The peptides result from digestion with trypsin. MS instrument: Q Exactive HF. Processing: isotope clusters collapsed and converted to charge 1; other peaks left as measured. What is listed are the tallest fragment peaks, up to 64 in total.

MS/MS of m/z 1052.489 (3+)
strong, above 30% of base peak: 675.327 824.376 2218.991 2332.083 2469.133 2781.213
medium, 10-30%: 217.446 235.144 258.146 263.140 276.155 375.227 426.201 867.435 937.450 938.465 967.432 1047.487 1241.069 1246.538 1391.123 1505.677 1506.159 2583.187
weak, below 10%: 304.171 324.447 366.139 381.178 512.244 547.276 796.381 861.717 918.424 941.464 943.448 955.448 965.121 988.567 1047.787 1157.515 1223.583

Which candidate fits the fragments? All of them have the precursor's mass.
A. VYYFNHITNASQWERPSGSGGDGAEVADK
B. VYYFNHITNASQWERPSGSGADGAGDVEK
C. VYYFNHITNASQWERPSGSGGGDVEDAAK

Option B, VYYFNHITNASQWERPSGSGADGAGDVEK.

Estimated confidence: confident
Ions assigned: [(276.155, "y2"), (375.227, "y3"), (547.276, "y5"), (675.327, "y7"), (918.424, "y10"), (1246.538, "y14"), (2218.991, "y22"), (2332.083, "y23"), (2469.133, "y24"), (2583.187, "y25"), (263.140, "b2"), (426.201, "b3"), (824.376, "b6"), (937.450, "b7"), (1223.583, "b10"), (955.448, "b15++"), (1047.487, "b17++"), (1241.069, "b22++"), (2781.213, "b26"), (1391.123, "b26++"), (258.146, "y2-H2O"), (1157.515, "y23-H2O++"), (235.144, "a2"), (796.381, "a6")]